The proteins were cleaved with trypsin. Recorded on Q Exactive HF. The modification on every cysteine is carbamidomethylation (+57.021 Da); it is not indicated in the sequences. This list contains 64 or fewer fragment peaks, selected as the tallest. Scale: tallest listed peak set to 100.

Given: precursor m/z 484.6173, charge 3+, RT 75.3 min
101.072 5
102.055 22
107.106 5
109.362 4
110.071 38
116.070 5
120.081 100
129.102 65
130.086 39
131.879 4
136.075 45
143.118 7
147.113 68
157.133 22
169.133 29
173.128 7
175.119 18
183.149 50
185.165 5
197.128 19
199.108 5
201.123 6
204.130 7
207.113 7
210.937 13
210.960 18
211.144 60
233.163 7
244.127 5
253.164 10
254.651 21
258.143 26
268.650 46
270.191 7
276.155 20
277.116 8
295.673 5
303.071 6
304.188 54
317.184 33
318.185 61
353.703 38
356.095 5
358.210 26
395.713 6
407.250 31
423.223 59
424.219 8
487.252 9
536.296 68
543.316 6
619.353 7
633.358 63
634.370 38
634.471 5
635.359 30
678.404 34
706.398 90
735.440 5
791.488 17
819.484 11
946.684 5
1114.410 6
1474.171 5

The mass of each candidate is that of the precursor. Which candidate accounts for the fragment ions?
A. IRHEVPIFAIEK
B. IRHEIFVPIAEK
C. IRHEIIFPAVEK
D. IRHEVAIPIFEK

D, i.e. IRHEVAIPIFEK.

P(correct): 99%
Peaks accounted for:
ion	m/z
E immonium	102.055
H immonium	110.071
F immonium	120.081
y1-H2O	129.102
y1-NH3	130.086
y1	147.113
int IP-CO	183.149
b3++	204.130
int IP	211.144
b2-NH3	253.164
y2-H2O	258.143
b4++	268.650
b2	270.191
y2	276.155
int FE	277.116
y5++	317.184
b5++	318.185
b6++	353.703
int PIF	358.210
b3	407.250
y3	423.223
int PIFE	487.252
b4	536.296
y5	633.358
b5	635.359
a6	678.404
b6	706.398
a7	791.488
b7	819.484